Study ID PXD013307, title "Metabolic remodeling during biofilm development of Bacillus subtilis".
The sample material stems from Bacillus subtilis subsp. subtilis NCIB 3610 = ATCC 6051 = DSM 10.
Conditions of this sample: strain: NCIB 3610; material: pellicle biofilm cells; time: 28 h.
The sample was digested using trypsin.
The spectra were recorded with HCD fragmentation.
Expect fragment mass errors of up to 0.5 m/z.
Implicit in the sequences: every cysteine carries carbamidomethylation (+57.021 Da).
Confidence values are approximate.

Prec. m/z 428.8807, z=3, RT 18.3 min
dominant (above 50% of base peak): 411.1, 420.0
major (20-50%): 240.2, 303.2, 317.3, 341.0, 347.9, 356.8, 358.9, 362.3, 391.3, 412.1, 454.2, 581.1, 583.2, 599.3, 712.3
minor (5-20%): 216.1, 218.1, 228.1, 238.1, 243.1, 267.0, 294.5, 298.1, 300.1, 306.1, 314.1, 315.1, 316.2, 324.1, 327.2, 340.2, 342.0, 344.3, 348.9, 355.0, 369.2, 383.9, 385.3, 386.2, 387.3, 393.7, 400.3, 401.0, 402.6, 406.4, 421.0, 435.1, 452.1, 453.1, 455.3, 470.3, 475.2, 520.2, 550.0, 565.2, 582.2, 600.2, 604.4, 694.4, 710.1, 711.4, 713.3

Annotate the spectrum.
y3 (362.3) | y4 (475.2) | y5 (604.4) | b3 (324.1) | b4 (453.1) | b6++ (341.0) | y9++ or b5 (550.0)

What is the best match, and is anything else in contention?
GEHEPMEISKK (very high, 99%)

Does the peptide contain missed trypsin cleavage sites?
n = 1; after K10.

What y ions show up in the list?
y3, y4 and y5.

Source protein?
Galactose-1-phosphate uridylyltransferase (galT, P39575), residues 230 to 240.